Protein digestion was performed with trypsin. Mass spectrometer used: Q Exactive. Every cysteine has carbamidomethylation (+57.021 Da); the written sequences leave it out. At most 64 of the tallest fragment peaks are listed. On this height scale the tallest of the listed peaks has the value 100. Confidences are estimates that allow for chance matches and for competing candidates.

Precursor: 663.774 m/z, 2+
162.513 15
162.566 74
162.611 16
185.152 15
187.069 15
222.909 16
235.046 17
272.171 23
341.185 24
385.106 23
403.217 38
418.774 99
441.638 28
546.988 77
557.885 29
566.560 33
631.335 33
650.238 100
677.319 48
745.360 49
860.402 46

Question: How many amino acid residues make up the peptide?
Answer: The peptide is 11 residues long.

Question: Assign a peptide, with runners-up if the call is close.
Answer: GES(ph)LDNLDMPR (99%)

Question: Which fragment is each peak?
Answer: b(2)+ at 187.069 | y(2)+ at 272.171 | y(3)+ at 403.217 | y(5)+ at 631.335 | y(6)+ at 745.360 | y(7)+ at 860.402

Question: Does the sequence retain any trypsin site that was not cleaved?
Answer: It has none.

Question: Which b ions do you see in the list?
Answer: b2.